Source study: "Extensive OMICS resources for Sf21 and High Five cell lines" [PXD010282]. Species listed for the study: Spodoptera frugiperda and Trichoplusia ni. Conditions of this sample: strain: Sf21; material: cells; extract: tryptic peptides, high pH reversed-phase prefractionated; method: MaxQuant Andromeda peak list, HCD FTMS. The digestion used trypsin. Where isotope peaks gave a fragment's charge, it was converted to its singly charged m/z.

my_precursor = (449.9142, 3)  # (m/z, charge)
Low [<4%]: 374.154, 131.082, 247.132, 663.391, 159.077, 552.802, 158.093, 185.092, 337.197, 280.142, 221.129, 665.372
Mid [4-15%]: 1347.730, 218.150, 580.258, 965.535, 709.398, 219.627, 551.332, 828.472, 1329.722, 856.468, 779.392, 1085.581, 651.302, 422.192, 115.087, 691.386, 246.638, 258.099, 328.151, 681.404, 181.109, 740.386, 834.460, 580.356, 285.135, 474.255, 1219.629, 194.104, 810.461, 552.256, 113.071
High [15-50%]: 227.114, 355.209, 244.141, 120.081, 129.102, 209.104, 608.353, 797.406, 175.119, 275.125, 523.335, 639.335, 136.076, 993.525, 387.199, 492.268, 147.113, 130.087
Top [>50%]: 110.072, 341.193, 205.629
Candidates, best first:
- SRPPLGTFHHAK (prob. 99%)
Mods: none; Calculated monoisotopic mass: 1346.7208 Da; Intensity explained: 76%; Bonds covered: 10 of 11; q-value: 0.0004; Stretches of unproven order: S1-R2
Peak labels:
H immonium 110.07
F immonium 120.08
y1-H2O 129.10
y1-NH3 130.09
int(GT-CO) 131.08
y1 147.11
int(GT) 159.08
int(HA-CO) 181.11
int(HA) 209.10
y2 218.15
b4^2 219.63
b2-NH3 227.11
b2 244.14
y4^2 246.64
int(HH-CO) 247.13
int(HH) 275.13
int(FH) 285.14
y3-H2O 337.20
b3 341.19
y3 355.21
int(FHH) 422.19
y4-H2O 474.26
y4 492.27
a5 523.34
b5 551.33
y10^2 552.80
a6 580.36
b6 608.35
y5 639.34
a7 681.40
b7-H2O 691.39
b7 709.40
y6 740.39
y7-H2O 779.39
y7 797.41
a8 828.47
b8 856.47
a9 965.54
b9 993.53
parent 1347.73